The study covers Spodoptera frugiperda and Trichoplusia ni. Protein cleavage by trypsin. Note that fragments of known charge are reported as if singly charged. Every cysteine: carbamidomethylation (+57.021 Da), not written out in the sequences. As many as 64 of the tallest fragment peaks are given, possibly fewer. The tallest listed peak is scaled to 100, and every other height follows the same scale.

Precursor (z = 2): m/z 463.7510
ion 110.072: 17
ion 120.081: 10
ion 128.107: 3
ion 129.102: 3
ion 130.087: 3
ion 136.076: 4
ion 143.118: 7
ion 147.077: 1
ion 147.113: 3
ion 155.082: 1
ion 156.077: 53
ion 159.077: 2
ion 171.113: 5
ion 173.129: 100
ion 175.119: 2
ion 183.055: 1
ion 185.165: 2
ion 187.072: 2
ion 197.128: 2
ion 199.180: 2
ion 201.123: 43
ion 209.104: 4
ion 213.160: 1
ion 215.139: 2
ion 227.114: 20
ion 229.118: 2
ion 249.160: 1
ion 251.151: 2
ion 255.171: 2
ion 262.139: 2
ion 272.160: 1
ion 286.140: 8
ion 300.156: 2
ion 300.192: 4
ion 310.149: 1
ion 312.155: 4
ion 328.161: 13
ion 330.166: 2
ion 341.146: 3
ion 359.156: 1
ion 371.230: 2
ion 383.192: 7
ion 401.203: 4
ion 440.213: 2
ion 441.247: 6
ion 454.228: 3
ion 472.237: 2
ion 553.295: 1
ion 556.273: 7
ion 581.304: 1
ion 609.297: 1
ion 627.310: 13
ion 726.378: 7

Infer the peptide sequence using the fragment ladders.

The uncharged mass of the precursor at m/z 463.7510 (2+) is 925.487 Da.

y series from the C-terminal end, starting value H2O + H+ (19.018):
y1 156.077: +137.059 = H
y2 227.114: +71.037 = A
y3 328.161: +101.047 = T
y4 441.247: +113.086 = L/I
y5 556.273: +115.026 = D
y6 627.310: +71.037 = A
y7 726.378: +99.068 = V
How far from the last y ion to MH+? 200.12 = a gap that may be L/I + S, or T + V (this step gives no order)

b ladder from the N-terminus, baseline proton = 1.007:
b2 201.123: +200.116 = a gap that may be L/I + S, or T + V (this step gives no order)
b3 300.192: +99.069 = V
b4 371.230: +71.038 = A

That gives {200.116}VADLTAH; these steps do not settle the rest. L = Leu or Ile.

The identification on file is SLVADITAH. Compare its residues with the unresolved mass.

- SL: calculated 200.116, observed 200.116
Calculated mass 925.487 Da; observed 925.487 Da.

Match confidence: near certain
Peak annotations: H immonium at 110.072; internal-VA-CO at 143.118; y1 at 156.077; internal-AD-CO at 159.077; internal-VA at 171.113; a2 at 173.129; internal-LV-CO at 185.165; internal-AD at 187.072; internal-IT-H2O at 197.128; b2 at 201.123; y2-H2O at 209.104; internal-LV at 213.160; internal-IT at 215.139; y2 at 227.114; internal-DI at 229.118; internal-VAD at 286.140; internal-ADI at 300.156; b3 at 300.192; y3-H2O at 310.149; internal-DIT-H2O at 312.155; y3 at 328.161; internal-DIT at 330.166; b4 at 371.230; internal-ADIT at 401.203; y4 at 441.247; y5 at 556.273; y6-H2O at 609.297; y6 at 627.310; y7 at 726.378